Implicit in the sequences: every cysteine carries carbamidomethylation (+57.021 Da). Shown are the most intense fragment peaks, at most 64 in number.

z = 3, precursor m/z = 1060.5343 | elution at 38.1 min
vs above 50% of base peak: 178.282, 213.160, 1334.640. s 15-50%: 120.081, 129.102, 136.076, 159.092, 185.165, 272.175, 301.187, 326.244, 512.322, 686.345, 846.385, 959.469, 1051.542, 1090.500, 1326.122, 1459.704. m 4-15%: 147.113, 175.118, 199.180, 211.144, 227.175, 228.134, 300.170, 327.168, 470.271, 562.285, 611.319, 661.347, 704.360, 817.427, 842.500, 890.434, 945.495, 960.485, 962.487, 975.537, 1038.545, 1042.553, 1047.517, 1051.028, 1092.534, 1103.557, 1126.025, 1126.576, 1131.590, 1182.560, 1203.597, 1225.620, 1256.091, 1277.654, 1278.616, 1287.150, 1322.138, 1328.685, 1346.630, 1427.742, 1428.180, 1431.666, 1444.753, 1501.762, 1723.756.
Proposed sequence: LVIWPGFTTSILQYENNIMLCTDVSHK [90%]
Elemental formula: C144H223N35O42S2; Error: -0.6 ppm; Cleavages seen: 12 of 26; Protein match: Piwi-like protein 1 (Piwil1, Q9JMB7); Residues: 247-273; Protein's organism: Mus musculus; Residues whose order the peaks leave open: L1-V2, P5-Q13, Y14-E15, T22-D23, V24-H26
Peak labels: 147.11 y1 | 470.27 y4 | 686.35 y6 | 846.39 y7 | 959.47 y8 | 1090.50 y9 | 1203.60 y10 | 1431.67 y12 | 1723.76 y14 | 1334.64 y23++ | 213.16 b2 | 326.24 b3 | 512.32 b4 | 129.10 y1-H2O | 1326.12 y23-NH3++ | 185.17 a2 | 199.18 IL-CO internal | 227.18 IL internal | 228.13 NI internal | 272.18 IW-CO internal | 300.17 IW internal | 120.08 immonium F | 136.08 immonium Y | 159.09 immonium W

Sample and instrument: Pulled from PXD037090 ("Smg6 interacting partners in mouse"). In terms of species, the sample is from Mus musculus. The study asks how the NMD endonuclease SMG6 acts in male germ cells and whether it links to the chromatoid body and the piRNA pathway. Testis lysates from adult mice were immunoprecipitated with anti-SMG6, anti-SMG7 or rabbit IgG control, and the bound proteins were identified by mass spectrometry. Sample details: material: chromatoid body from testis; genotype: control (Smg6 floxed, Ngn3-Cre negative); extract: DDX4 immunoprecipitation (chromatoid body isolation). The proteins had been digested by trypsin. Mass spectrometer LTQ Orbitrap Elite, fragmentation HCD.